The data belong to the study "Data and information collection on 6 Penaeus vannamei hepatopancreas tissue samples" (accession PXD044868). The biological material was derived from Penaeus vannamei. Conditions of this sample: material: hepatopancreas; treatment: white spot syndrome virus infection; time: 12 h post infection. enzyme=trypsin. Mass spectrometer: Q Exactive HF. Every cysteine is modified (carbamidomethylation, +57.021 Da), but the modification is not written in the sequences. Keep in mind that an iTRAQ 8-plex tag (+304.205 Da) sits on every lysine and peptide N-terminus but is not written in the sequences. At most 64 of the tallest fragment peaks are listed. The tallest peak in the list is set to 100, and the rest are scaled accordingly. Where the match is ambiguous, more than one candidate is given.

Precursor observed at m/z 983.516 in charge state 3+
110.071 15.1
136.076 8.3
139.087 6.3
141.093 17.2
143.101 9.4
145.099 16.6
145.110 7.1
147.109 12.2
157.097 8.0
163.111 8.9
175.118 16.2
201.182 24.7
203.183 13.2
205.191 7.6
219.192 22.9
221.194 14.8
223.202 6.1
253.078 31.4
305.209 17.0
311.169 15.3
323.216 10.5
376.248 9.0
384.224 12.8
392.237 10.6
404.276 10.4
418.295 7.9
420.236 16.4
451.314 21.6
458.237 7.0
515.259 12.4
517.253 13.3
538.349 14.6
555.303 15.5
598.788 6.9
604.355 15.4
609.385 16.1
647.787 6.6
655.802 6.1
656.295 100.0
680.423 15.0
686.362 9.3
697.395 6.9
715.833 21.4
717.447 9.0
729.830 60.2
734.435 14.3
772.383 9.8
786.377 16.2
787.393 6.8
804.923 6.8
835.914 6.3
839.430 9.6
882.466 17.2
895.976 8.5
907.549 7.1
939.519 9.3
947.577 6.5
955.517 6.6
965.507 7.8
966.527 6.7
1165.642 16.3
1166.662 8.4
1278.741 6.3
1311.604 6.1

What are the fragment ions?
451.314 is y1 +K, 538.349 is y2 +S, 609.385 is y3 +A, 680.423 is y4 +A, 907.549 is y7 +GGL, 1165.642 is y11, 1278.741 is y12 +I, 376.248 is b1 +A, 517.253 is b6^2, 598.788 is b7^2 +Y, 1311.604 is b8 +D, 656.295 is b8^2, 729.830 is b9^2 +F, 786.377 is b10^2 +I, 835.914 is b11^2 +V, 647.787 is b8-NH3^2, 110.071 is imm. H, 136.076 is imm. Y

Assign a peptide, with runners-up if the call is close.
AQHNYDYDFIVIGGGSGGLAASK 99%

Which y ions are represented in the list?
y1, y2, y3, y4, y7, y11 and y12.

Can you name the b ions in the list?
b1, b6, b7, b8, b9, b10 and b11.